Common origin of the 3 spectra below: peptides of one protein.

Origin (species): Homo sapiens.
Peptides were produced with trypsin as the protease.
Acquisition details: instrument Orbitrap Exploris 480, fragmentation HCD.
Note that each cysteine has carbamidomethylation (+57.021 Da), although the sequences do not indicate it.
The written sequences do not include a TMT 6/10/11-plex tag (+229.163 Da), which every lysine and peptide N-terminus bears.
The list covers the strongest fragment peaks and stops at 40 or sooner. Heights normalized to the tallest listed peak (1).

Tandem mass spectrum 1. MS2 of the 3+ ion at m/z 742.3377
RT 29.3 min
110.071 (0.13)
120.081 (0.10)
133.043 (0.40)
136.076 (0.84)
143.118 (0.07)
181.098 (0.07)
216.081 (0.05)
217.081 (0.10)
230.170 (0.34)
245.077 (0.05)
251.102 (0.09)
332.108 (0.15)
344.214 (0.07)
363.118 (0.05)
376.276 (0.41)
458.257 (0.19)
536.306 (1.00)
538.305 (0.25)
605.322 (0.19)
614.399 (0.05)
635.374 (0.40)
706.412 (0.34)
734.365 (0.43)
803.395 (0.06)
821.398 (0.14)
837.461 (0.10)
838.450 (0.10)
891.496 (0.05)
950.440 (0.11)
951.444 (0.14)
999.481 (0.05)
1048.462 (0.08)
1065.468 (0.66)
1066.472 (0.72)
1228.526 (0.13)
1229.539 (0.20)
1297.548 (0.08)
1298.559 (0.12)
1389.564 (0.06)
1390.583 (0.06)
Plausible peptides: {"NNFESEDYCMAVCK": "high"}
Matched peaks: y2 at 536.31; imm Y at 136.08; b7 isotope at 1066.47; b7 at 1065.47; b4 at 734.37; y1 at 376.28; imm C(cam) at 133.04; y3 at 635.37; tag ion at 230.17; y4 at 706.41; b8 isotope at 1229.54; b3 at 605.32; b2 at 458.26; internal SED at 332.11; b5 at 821.40; b8 at 1228.53; b6 at 950.44; internal ES at 217.08; imm F at 120.08; b1 at 344.21; b5-H2O at 803.40; internal CMA at 363.12; internal ED at 245.08

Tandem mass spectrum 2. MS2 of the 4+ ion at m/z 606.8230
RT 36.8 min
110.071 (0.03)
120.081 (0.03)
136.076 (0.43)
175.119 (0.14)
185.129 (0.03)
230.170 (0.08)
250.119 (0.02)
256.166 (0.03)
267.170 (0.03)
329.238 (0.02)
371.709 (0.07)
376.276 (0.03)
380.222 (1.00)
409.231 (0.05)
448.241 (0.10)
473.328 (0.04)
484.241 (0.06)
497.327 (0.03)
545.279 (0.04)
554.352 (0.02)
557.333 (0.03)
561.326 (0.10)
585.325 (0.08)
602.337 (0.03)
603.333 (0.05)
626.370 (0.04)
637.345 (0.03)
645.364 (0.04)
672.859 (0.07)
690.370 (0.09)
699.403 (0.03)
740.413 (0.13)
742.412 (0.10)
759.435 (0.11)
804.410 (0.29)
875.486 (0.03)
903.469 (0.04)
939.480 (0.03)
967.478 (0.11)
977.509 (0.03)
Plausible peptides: {"M[+15.9949]ALENYLAALQSDPPRPHR": "high"}
Matched peaks: y6++ at 380.22; imm Y at 136.08; b5 at 804.41; y1 at 175.12; b5-CH4SO at 740.41; b6 at 967.48; y6 at 759.44; b3 at 561.33; y6-NH3 at 742.41; b2 at 448.24; b4 at 690.37; internal PPRPH at 585.33; tag ion at 230.17; y12++ at 672.86; y6-NH3++ at 371.71; y3 at 409.23; b4-CH4SO at 626.37; y5-NH3 at 645.36; y9++ at 545.28; y11++ at 637.35; imm H at 110.07; internal AL at 185.13; b3-CH4SO at 497.33; internal LAA at 256.17; a6 at 939.48

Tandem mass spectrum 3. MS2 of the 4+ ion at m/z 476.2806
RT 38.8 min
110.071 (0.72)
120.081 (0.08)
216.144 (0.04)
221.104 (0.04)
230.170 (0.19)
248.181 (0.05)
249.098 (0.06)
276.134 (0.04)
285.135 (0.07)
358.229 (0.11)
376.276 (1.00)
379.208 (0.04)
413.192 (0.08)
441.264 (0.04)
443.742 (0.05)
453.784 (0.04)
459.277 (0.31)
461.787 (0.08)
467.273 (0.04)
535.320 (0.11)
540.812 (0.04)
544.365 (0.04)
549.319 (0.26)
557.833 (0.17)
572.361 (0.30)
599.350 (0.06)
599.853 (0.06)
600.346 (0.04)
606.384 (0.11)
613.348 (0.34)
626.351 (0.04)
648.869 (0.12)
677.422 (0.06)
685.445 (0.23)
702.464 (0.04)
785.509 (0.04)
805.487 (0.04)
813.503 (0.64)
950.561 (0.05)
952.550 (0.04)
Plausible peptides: {"QTLIQHFQAMVK": "high"}
Matched peaks: y1 at 376.28; imm H at 110.07; b5 at 813.50; b8++ at 613.35; b2 at 459.28; b3 at 572.36; b7++ at 549.32; b4 at 685.45; tag ion at 230.17; b9++ at 648.87; b1 at 358.23; y3 at 606.38; internal QHF at 413.19; imm F at 120.08; internal HF at 285.14; y4 at 677.42; b6 at 950.56; b2-H2O at 441.26; a5 at 785.51; y6 at 952.55; a3 at 544.37; internal FQ at 276.13; internal IQH at 379.21; y5 at 805.49; b6-NH3++ at 467.27

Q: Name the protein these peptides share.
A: Amyloid beta precursor like protein 2 (APLP2, Q06481).

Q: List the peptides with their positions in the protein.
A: NNFESEDYCMAVCK (348-361), QTLIQHFQAMVK (428-439), MALENYLAALQSDPPRPHR (470-488).

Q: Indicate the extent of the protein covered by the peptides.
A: That is 45 of 763 residues, so 6%.